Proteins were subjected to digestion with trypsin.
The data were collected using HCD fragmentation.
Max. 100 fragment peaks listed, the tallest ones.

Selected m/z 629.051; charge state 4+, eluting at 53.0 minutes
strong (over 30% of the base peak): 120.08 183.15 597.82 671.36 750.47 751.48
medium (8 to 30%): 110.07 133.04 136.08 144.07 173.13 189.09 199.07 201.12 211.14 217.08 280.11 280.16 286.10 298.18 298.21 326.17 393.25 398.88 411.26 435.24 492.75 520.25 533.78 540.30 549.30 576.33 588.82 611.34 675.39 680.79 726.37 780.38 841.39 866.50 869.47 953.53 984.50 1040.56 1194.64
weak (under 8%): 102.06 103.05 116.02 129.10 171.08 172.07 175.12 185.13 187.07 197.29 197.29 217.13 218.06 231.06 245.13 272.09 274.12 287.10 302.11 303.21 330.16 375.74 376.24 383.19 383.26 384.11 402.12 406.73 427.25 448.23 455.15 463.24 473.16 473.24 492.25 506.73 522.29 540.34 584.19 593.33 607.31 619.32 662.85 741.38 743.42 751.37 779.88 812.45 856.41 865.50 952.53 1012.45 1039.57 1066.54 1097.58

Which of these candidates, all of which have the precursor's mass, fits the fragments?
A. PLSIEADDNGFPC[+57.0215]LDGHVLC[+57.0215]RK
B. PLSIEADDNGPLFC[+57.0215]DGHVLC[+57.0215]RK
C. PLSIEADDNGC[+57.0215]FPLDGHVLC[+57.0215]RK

(C)
Number of matched b and y ions: 23 for A, 21 for B and 26 for C.

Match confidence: 99%
Fragment assignments: imm E 102.06; imm H 110.07; imm F 120.08; y1-H2O 129.10; imm C(cam) 133.04; int(NG) 172.07; int(LS-CO) 173.13; a2 183.15; int(AD) 187.07; int(LS) 201.12; b2 211.14; int(FP-CO) 217.13; int(GC[+57.0215]) 218.06; int(DD) 231.06; int(FP) 245.13; b3-H2O 280.16; int(DNG) 287.10; b3 298.18; y2 303.21; int(PLD) 326.17; int(SIE) 330.16; int(PLDG) 383.19; a4 383.26; b4-H2O 393.25; y10^3 398.88; int(DDNG) 402.12; y6^2 406.73; b4 411.26; y7^2 435.24; y3 463.24; int(FPLD) 473.24; y8^2 492.75; int(PLDGH) 520.25; b5-H2O 522.29; b5 540.30; y9^2 549.30; y4 576.33; y10-H2O^2 588.82; b6-H2O 593.33; y10^2 597.82; b6 611.34; int(PLDGHV) 619.32; y11^2 671.36; y5 675.39; b7 726.37; y12^2 751.37; y13^2 779.88; y13^2 isotope 780.38; y6 812.45; b8 841.39; y7 869.47; y8 984.50; b10 1012.45; y9 1097.58; y10 1194.64